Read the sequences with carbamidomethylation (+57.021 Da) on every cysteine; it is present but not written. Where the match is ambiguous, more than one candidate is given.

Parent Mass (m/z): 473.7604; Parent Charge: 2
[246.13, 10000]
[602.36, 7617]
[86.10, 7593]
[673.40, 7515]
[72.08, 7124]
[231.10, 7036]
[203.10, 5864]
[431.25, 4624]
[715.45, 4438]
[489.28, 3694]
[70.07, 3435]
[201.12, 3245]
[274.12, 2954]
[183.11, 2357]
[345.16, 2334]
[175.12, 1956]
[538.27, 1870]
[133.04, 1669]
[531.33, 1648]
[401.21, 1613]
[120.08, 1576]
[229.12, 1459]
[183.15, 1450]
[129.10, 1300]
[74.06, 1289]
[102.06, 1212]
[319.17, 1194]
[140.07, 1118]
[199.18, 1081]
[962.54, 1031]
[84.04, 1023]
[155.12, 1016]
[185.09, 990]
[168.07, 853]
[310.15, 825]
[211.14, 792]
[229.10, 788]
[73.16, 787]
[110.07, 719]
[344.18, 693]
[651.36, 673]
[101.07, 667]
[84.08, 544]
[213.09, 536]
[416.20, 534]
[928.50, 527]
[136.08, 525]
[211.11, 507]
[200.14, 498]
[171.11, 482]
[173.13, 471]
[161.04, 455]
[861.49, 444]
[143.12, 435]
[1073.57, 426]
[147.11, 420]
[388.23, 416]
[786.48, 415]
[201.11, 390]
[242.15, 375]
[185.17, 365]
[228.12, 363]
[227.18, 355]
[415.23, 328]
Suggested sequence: CLAAVLGSR
ID confidence: very high
Molecular formula: C39H71N13O12S; Theoretical neutral mass: 945.5066 Da; Error: -0.4 ppm; Share of listed intensity explained: 45%; Cleavages seen: 6 of 8; Source protein: Cullin-associated NEDD8-dissociated protein 1 (NEMVEDRAFT_v1g128552, A7SR99); Protein positions: 358-366; Species: Nematostella vectensis; Order taken from the database: V5-L6, G7-S8
What each peak is: 175.12: y1 | 319.17: y3 | 531.33: y5 | 602.36: y6 | 673.40: y7 | 786.48: y8 | 274.12: b2 | 345.16: b3 | 416.20: b4 | 415.23: y4-NH3 | 133.04: a1 | 246.13: a2 | 143.12: internal AV-CO | 171.11: internal AV | 242.15: internal AAV | 72.08: imm(V) | 86.10: imm(L/I)

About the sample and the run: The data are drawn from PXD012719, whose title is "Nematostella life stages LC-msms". Sample organism: Nematostella vectensis. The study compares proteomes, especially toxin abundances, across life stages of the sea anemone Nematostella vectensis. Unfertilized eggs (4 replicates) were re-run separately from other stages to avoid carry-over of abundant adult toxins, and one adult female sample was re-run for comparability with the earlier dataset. Digestion enzyme: trypsin. Run on Q Exactive. Fragment peaks have been charge-reduced to 1+ wherever their charge could be determined.